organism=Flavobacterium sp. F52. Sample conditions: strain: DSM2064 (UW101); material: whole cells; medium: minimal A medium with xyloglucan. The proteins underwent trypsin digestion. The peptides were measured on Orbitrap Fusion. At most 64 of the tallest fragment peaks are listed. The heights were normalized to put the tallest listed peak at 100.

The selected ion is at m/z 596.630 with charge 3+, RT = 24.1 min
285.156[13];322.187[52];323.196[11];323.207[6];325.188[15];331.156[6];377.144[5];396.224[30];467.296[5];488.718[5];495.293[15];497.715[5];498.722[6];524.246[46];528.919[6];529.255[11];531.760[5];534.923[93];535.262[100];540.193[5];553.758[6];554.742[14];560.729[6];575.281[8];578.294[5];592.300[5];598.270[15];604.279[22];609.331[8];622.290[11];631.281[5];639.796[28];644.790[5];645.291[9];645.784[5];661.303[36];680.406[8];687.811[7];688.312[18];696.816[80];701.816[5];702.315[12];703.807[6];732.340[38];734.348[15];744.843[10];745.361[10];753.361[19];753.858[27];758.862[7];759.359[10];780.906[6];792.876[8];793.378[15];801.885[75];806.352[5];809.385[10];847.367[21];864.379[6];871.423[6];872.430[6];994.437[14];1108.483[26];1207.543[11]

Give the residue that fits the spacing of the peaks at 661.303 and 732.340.
Peak-to-peak difference 71.037; matches alanine (A), residue mass 71.037.

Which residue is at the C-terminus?
That is arginine (R).

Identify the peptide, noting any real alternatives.
1. GKPINAVNFDAHSDFR (almost certain)

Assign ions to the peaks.
y14^3+ M+1 = 535.26, y14^3+ = 534.92, y12^2+ = 696.82, y14^2+ = 801.89, y2 = 322.19, y4 = 524.25, y6 = 732.34, y5 = 661.30, int PINA = 396.22, y11^2+ = 639.80, y13^2+ M+1 = 753.86, y9 = 1108.48, y10^2+ = 604.28, y7 = 847.37, y13^2+ = 753.36, y14-NH3^2+ = 793.38, int PIN = 325.19, int PINAV = 495.29, y9^2+ = 554.74, y8 = 994.44, int NAV = 285.16, y10 = 1207.54, y13-NH3^2+ = 744.84, b7 = 680.41, y14-H2O^2+ = 792.88, int PINAVN = 609.33, y12-H2O^2+ = 687.81, y5^2+ = 331.16, int NFD = 377.14, y11-NH3^2+ = 631.28, y8-H2O^2+ = 488.72